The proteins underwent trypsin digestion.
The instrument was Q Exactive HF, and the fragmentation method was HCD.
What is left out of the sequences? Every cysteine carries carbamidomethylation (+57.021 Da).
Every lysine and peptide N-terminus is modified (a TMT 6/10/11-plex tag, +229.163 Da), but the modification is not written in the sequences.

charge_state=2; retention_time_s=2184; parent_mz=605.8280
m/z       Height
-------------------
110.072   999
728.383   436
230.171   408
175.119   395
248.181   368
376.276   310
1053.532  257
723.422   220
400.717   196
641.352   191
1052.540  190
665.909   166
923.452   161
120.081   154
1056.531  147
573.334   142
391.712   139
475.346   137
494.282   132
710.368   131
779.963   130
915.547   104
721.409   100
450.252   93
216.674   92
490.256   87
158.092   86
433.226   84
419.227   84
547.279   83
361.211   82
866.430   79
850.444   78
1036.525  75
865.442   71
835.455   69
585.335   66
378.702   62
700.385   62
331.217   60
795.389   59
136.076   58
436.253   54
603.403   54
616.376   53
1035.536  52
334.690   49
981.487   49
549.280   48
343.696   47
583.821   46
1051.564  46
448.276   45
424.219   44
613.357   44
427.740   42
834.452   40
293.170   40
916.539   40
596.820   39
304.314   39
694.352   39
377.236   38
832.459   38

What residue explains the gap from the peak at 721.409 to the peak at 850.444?
Gap of 129.035 observed, consistent with residue mass 129.043 for glutamate (E).

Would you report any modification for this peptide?
No, none to report.

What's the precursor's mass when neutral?
From (m/z − 1.00728) × 2 we get 1209.641 Da.

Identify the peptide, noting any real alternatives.
* MEFGTAGLR: 99%

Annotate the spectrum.
175.12  y1
721.41  y7
850.44  y8
361.21  b1
490.26  b2
694.35  b4
795.39  b5
866.43  b6
923.45  b7
1036.53  b8
158.09  y1-NH3
596.82  prec-H2O²⁺
120.08  imm F
230.17  whole tag

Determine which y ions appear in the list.
y1, y7 and y8.

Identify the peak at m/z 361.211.
m/z 361.211, ion b1, the first residue (M), charge 1+.